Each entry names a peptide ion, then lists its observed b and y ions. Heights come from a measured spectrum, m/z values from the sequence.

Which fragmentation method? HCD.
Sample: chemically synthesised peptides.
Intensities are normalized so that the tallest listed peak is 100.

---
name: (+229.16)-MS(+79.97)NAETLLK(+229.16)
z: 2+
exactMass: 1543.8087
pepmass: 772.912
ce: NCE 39
mz: [1017.614, 903.571, 842.332, 832.534, 713.289, 703.492, 642.252, 602.444, 489.360, 376.276, 361.211]
int: [11, 11, 4, 12, 4, 29, 2, 21, 43, 100, 43]
ion: ["y7", "y6", "b5", "y5", "b4", "y4", "b3", "y3", "y2", "y1", "b1"]

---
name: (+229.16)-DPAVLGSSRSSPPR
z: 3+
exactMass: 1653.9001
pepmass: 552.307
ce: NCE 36
mz: [930.475, 869.493, 782.461, 740.901, 725.440, 692.375, 655.862, 643.849, 612.355, 607.336, 600.333, 571.817, 556.817, 543.289, 522.283, 513.287, 465.741, 456.257, 442.250, 437.230, 393.714, 369.224, 345.197, 272.172, 175.119]
int: [2, 2, 4, 7, 5, 2, 100, 22, 37, 2, 2, 2, 4, 12, 3, 26, 3, 5, 3, 2, 2, 9, 34, 1, 13]
ion: ["y9", "b7", "b6", "b13 2+", "b5", "b12 2+", "y13 2+", "b11 2+", "b4", "y12 2+", "b10 2+", "y11 2+", "b9 2+", "y5", "y10 2+", "b3", "y9 2+", "y4", "b2", "y8 2+", "y7 2+", "y3", "b1", "y2", "y1"]

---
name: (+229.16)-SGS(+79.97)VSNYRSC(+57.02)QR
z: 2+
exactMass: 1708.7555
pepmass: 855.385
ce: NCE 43
mz: [550.240, 463.208, 374.224, 317.202, 303.178, 175.119]
int: [69, 21, 73, 94, 29, 100]
ion: ["y4", "y3", "b2", "b1", "y2", "y1"]

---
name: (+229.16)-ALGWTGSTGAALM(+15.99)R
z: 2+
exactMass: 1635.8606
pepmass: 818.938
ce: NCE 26
mz: [1336.668, 1315.721, 1223.584, 1202.637, 1166.562, 1131.600, 1060.562, 980.483, 902.493, 879.435, 822.414, 758.440, 735.382, 657.392, 577.313, 506.276, 471.313, 435.238, 414.291, 322.154, 301.207, 175.119]
int: [25, 15, 37, 28, 12, 22, 7, 30, 14, 27, 4, 44, 6, 53, 3, 5, 52, 4, 95, 6, 100, 48]
ion: ["y13", "b12", "y12", "b11", "y11", "b10", "b9", "y10", "b7", "y9", "y8", "b5", "y7", "b4", "y5", "y4", "b3", "y3", "b2", "y2", "b1", "y1"]

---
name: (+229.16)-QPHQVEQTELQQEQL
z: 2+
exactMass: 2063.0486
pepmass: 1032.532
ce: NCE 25
mz: [1804.903, 1706.834, 1675.860, 1547.802, 1419.743, 1306.659, 1245.596, 1177.616, 1116.553, 1076.569, 988.495, 966.984, 948.510, 902.955, 887.447, 838.434, 819.467, 774.404, 758.404, 720.399, 710.375, 653.833, 645.320, 592.340, 589.312, 538.788, 517.262, 389.203, 358.229, 260.160]
int: [3, 2, 4, 21, 32, 23, 3, 9, 2, 13, 2, 77, 17, 100, 2, 58, 22, 52, 8, 15, 27, 29, 16, 13, 3, 4, 17, 4, 29, 14]
ion: ["b13", "y14", "b12", "b11", "b10", "b9", "y10", "b8", "y9", "b7", "y8", "b14 2+", "b6", "b13 2+", "y7", "b12 2+", "b5", "b11 2+", "y6", "b4", "b10 2+", "b9 2+", "y5", "b3", "b8 2+", "b7 2+", "y4", "y3", "b1", "y2"]